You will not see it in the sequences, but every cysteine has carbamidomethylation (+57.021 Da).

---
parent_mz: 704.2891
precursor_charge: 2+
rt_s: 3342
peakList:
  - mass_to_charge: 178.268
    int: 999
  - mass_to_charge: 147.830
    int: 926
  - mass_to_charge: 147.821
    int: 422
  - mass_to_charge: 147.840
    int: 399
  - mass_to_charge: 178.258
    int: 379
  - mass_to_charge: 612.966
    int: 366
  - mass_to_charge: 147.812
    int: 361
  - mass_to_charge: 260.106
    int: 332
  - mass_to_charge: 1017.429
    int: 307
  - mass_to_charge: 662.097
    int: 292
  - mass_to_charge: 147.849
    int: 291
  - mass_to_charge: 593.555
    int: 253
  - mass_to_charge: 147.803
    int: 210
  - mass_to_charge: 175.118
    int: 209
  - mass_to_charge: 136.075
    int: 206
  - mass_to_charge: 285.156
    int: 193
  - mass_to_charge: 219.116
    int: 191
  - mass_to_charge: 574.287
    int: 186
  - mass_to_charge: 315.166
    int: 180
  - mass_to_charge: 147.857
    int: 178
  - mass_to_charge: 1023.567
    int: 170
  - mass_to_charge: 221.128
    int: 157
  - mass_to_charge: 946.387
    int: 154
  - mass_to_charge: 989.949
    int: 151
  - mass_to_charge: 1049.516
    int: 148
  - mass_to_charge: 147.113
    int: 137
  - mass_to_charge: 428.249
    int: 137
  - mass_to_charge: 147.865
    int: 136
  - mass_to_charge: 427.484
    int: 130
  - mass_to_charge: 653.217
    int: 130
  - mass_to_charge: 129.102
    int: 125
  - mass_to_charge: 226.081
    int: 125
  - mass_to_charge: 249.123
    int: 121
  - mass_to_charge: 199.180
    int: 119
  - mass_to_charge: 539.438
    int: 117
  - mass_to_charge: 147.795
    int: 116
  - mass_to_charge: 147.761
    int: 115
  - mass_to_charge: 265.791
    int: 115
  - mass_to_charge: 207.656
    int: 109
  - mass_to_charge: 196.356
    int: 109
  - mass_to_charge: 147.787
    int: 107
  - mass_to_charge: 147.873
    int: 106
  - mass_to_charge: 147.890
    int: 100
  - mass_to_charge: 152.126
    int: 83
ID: MAGMAFDFENM[Oxidation]K
Certainty: fairly high
Modified residues: oxidation on M11
Formula: C60H90N14O19S3
Calculated monoisotopic mass: 1406.5669 Da
Precursor error: -2.3 ppm
Explained intensity: 11%
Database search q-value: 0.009
Precursor neutral mass: 1406.564 Da
Order taken from the database: M1-G3, F6-M11
Assigned peaks: 129.102 is y1-H2O+, 147.113 is y1+, 260.106 is b3+, 946.387 is y7+, 1017.429 is y8+

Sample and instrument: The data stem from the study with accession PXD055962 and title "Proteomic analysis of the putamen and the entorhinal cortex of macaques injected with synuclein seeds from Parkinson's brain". Sample conditions: organism: Papio (baboon). Peptides were produced with trypsin as the protease. Mass spectrometer: Orbitrap Fusion Lumos. Fragmentation method: HCD.